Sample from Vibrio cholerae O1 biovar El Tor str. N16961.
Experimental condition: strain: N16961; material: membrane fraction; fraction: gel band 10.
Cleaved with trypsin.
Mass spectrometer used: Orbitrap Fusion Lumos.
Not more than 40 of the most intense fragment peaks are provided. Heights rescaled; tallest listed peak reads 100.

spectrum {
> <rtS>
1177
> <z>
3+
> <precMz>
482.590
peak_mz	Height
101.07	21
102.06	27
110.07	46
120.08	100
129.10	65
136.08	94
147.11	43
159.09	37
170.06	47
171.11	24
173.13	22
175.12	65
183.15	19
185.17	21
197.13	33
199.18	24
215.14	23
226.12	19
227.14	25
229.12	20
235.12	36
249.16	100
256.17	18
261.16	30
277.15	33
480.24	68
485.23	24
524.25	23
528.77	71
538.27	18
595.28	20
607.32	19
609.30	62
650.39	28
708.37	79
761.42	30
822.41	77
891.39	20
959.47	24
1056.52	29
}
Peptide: LYIPHNLAYGER (near certain)
Modified residues: none
Chemical formula: C67H100N18O18
Backbone bonds with an ion: 7 of 11
Protein match: Peptidyl-prolyl cis-trans isomerase (VC_2568, Q9KP11)
Position in protein: 176-187
Peaks accounted for:
249.16  a2
136.08  imm(Y)
708.37  y6
822.41  y7
528.77  y9^2
480.24  y8^2
175.12  y1
110.07  imm(H)
235.12  int. PH
277.15  b2
1056.52  y9
102.06  imm(E)
959.47  y8
595.28  y5